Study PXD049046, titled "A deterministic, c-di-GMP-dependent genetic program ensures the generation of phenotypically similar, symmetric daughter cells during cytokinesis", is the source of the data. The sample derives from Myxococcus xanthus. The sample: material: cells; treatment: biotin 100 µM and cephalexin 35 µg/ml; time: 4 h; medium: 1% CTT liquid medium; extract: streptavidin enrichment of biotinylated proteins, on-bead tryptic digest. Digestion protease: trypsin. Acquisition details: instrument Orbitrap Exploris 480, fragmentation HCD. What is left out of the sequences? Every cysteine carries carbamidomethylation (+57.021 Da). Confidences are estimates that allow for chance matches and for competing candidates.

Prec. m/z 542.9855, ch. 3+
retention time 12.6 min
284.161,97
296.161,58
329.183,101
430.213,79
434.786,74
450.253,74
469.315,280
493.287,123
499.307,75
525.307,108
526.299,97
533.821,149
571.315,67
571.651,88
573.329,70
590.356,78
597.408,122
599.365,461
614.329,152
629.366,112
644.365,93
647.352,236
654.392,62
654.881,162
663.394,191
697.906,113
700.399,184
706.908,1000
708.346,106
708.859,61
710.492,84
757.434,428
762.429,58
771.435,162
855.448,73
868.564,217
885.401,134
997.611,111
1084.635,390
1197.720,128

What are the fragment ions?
{"y13++": 706.908, "y11++": 599.365, "y14++": 757.434, "y10": 1084.635, "y4": 469.315, "y8": 868.564, "y12++": 663.394, "y12-NH3++": 654.881, "y10-H2O++": 533.821, "y11": 1197.720, "y5": 597.408, "y13-H2O++": 697.906, "y9": 997.611, "b5-H2O": 525.307, "SQI internal": 329.183, "b3-H2O": 284.161, "y6": 710.492, "y11-H2O++": 590.356, "y9++": 499.307, "y8++": 434.786, "b11-NH3++": 571.315, "y12-H2O++": 654.392}

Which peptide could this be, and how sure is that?
1) LTSQISEGTLKPKPK [0.99]